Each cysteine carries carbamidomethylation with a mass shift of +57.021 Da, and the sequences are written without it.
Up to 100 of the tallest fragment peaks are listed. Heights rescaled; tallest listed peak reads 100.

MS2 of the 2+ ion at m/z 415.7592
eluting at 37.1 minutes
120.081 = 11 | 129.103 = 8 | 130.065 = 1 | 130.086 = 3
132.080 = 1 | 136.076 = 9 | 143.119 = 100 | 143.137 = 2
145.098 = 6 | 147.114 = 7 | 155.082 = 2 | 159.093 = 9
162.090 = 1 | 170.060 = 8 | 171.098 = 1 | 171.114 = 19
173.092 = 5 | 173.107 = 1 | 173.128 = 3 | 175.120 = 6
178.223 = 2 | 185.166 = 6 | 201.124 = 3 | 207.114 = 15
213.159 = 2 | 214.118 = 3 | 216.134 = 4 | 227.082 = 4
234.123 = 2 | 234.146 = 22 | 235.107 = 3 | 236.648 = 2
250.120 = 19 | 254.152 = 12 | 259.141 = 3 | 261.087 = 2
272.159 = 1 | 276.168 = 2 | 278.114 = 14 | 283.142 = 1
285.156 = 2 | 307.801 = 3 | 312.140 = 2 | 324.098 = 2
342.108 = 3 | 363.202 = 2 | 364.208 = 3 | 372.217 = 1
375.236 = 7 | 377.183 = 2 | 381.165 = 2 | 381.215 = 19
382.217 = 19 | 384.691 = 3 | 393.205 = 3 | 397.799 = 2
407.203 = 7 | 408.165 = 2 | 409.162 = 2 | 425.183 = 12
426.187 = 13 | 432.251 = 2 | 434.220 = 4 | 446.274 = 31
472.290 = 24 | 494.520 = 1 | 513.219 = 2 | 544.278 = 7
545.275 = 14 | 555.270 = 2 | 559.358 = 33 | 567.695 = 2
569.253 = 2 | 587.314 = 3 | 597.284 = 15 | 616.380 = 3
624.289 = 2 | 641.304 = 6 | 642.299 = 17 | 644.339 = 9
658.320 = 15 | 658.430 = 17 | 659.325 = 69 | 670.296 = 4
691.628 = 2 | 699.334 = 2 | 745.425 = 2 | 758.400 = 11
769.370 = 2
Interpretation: ATVIAVTR (99%)
Modifications: none; Theoretical neutral mass: 829.5022 Da; Precursor error: +2.0 ppm; Explained intensity: 17%; Cleavages seen: 6 of 7; Observed mass: 829.504 Da
What each peak is:
y1 175.120
y2 276.168
y3 375.236
y4 446.274
y5 559.358
y6 658.430
b2 173.092
b3 272.159
y2-NH3 259.141
b2-H2O 155.082
b3-H2O 254.152
a2 145.098

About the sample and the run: Peptides were produced with trypsin as the protease. Instrument: Orbitrap Fusion Lumos; fragmentation: HCD.